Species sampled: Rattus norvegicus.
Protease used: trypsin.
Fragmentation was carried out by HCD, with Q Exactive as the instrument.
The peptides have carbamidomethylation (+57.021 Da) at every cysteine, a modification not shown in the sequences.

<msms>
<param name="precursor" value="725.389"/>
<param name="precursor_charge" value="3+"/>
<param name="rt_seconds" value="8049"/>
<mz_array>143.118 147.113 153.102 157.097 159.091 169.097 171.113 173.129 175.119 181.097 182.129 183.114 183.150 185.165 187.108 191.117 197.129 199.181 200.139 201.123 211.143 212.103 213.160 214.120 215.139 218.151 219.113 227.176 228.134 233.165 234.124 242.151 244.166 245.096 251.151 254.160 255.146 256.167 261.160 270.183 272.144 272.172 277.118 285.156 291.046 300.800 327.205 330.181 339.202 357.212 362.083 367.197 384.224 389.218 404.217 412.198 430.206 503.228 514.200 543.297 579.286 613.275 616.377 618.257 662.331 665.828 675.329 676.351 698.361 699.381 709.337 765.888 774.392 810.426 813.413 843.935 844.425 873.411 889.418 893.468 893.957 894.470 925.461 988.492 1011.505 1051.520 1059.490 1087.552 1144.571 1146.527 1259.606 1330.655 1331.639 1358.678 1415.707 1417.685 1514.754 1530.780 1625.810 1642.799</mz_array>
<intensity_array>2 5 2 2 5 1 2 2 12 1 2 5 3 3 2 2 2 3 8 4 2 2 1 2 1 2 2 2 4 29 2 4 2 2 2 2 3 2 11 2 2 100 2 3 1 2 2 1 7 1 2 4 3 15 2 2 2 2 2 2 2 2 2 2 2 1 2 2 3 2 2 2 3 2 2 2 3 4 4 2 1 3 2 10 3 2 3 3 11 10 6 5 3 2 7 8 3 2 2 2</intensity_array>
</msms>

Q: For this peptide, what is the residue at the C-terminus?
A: Arginine, i.e. R.

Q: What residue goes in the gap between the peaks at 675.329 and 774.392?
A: Taking the difference yields 99.063, in agreement with valine (V), residue mass 99.068.

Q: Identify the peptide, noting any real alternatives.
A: FIQVGVISWGVVDVCKDPR, confident

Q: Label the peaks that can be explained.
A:
272.172  y2+
233.165  a2+
389.218  b3+
175.119  y1+
1144.571  y10+
261.160  b2+
988.492  y8+
1417.685  y12+
200.139  int(QV-CO)
159.091  imm(W)
183.114  int(IS-H2O)
1330.655  y11+
201.123  int(IS)
228.134  int(QV)
889.418  y7+
242.151  int(IQ)
774.392  y6+
384.224  int(QVGV)
1087.552  y9+
185.165  int(VI-CO)
894.470  b16++
285.156  int(QVG)
255.146  y2-NH3+
1530.780  y13+
256.167  int(VGV)
675.329  y5+
157.097  int(VG)
173.129  int(IS-CO)
843.935  y15++
270.183  int(GVI)
254.160  y2-H2O+
430.206  int(SWGV)
503.228  int(DVCK)
893.468  y16++
765.888  y13++
213.160  int(VI)
665.828  y11++
357.212  int(GVIS)

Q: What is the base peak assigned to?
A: At m/z 272.172 the ion is y2+, which denotes the last 2 residues (PR), charge 1+.

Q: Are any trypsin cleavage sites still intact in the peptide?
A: 1 in total, after K16.